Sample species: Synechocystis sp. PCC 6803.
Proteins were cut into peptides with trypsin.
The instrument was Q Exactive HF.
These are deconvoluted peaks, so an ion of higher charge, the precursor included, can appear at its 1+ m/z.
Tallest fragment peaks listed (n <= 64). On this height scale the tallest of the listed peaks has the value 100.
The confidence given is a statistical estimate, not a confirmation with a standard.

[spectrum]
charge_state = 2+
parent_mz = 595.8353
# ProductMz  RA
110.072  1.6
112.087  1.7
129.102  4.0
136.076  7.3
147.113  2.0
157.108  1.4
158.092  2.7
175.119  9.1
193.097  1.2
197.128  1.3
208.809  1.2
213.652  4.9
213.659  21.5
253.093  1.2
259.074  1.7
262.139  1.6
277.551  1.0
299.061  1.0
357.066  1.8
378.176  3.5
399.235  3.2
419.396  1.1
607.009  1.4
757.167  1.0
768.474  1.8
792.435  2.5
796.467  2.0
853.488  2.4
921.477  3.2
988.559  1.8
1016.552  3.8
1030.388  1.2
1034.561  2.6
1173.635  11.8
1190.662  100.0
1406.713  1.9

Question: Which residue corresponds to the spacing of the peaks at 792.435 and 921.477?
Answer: The distance between the peaks is 129.042, which fits the residue mass of glutamate (E), 129.043.

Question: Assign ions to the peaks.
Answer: y1 175.119, y7 792.435, y8 921.477, y9 1034.561, b3 399.235, b7 796.467, b8 853.488, b9 1016.552, y1-H2O 157.108, y1-NH3 158.092, y3-NH3 378.176, a7 768.474, a9 988.559, p 1190.662, immonium R-NH3 112.087, immonium Y 136.076

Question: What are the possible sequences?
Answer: RLEIQGVGYR (99%)